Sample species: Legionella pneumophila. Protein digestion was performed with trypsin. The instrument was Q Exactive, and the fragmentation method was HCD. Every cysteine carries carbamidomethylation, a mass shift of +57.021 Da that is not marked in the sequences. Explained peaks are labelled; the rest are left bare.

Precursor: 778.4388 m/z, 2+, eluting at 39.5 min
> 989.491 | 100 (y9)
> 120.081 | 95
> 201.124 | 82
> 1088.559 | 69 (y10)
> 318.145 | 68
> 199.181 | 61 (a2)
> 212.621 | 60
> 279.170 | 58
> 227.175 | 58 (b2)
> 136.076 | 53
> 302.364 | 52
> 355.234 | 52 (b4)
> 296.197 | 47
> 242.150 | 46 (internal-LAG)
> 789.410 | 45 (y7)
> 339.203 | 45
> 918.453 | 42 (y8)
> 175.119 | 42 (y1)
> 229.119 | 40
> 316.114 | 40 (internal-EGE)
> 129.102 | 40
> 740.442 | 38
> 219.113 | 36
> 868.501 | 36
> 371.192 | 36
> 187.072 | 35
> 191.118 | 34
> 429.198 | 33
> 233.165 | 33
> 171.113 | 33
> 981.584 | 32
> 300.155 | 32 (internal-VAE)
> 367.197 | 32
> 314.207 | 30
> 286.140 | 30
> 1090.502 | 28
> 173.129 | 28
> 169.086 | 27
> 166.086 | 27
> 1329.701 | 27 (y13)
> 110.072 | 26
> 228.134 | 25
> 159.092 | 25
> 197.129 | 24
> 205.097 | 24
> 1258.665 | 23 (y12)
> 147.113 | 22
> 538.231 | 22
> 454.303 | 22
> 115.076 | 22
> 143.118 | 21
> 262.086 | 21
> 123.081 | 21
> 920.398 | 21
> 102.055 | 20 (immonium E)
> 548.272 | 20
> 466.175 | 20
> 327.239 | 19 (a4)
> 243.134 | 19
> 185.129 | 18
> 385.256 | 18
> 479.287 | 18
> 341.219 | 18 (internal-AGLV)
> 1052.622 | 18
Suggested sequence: ILAGLVAEGETVVER
Estimated confidence: firm, 99%
Modifications: none
Molecular formula: C68H118N18O23
Monoisotopic mass: 1554.8617 Da
Share of listed intensity explained: 30%
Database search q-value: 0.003
Protein match: UDP-N-acetylglucosamine 1-carboxyvinyltransferase (murA, Q5ZX85)
Residues: 380-394
Protein's organism: Legionella pneumophila
Residues the ladder does not order: G9-E14